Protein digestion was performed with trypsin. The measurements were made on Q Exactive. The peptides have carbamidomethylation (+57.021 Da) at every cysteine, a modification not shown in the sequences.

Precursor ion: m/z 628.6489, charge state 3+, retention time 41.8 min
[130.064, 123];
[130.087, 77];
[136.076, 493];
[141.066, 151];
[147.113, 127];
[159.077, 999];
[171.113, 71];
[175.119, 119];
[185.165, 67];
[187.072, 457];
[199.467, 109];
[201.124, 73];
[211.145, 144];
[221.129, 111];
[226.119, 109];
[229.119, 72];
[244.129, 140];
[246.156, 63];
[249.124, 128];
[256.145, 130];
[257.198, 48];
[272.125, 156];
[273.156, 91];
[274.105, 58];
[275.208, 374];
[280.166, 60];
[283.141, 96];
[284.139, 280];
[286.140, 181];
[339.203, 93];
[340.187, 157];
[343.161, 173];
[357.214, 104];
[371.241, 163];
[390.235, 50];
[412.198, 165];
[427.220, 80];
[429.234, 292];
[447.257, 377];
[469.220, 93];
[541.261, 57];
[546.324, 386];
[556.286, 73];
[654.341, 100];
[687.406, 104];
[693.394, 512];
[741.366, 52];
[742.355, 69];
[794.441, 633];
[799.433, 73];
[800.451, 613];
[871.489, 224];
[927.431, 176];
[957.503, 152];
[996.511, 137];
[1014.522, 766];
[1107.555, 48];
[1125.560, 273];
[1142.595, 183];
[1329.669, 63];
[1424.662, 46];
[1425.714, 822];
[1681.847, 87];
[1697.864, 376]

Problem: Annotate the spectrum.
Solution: 130.087 is y1-NH3; 136.076 is imm(Y); 147.113 is y1; 159.077 is a2; 187.072 is b2; 221.129 is TF-CO internal; 244.129 is DK internal; 249.124 is TF internal; 256.145 is PW-CO internal; 257.198 is y2-H2O; 272.125 is VGD internal; 273.156 is SGK internal; 274.105 is b3; 275.208 is y2; 284.139 is PW internal; 390.235 is y3; 412.198 is PWQ internal; 447.257 is y4; 469.220 is PWQG internal; 546.324 is y5; 693.394 is y6; 742.355 is b7; 794.441 is y7; 927.431 is b9; 957.503 is y8; 996.511 is y9-H2O; 1014.522 is y9; 1125.560 is y10-NH3; 1142.595 is y10; 1425.714 is y12; 1697.864 is y15

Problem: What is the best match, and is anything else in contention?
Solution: DASGKPWQGYTFVGDKK
Assignment confidence: 99%
Alternative assignments: nothing close

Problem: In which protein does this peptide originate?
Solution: DUF4015 domain-containing protein (TPHV1_190061, A0A0B7GS70, Treponema phagedenis), residues 463 to 479; it is shared, with other genes numbering 1.